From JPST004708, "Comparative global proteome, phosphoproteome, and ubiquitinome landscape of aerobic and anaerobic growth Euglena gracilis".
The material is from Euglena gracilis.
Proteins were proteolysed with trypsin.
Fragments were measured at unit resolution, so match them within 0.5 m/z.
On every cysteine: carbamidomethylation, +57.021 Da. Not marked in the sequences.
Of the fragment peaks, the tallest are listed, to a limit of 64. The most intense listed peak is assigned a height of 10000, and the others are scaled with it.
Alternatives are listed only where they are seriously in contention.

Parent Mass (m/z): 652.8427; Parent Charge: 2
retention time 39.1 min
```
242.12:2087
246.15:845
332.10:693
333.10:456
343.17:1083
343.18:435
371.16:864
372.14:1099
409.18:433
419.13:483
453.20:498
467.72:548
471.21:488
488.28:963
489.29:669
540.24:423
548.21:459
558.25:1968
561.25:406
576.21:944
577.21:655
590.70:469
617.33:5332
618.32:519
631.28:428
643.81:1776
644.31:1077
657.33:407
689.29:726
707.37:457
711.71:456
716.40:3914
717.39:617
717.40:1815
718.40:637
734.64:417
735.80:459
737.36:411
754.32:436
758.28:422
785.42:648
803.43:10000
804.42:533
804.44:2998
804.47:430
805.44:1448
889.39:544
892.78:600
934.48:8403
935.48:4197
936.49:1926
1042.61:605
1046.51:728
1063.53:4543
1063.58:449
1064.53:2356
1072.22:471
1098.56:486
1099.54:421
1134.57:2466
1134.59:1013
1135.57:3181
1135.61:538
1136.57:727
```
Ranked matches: {"GIAEMSVEEIVK": "99%"}
Formula: C56H97N13O20S
Theoretical neutral mass: 1303.6694 Da
Precursor mass error: +1.1 ppm
Matched intensity: 59%
Protein: Protoporphyrinogen oxidase (F5BT24)
Protein positions: 315-326
Interpreted peaks:
| m/z | ion |
|---|---|
| 246.15 | y2 |
| 488.28 | y4 |
| 617.33 | y5 |
| 716.40 | y6 |
| 803.43 | y7 |
| 934.48 | y8 |
| 467.72 | y8++ |
| 1063.53 | y9 |
| 1134.57 | y10 |
| 242.12 | b3 |
| 371.16 | b4 |
| 471.21 | y4-NH3 |
| 785.42 | y7-H2O |
| 1046.51 | y9-NH3 |
| 343.17 | a4 |
| 561.25 | a6 |
| 643.81 | precursor-H2O++ |
| 618.32 | y5 isotope |
| 717.39 | y6 isotope |
| 804.42 | y7 isotope |
| 935.48 | y8 isotope |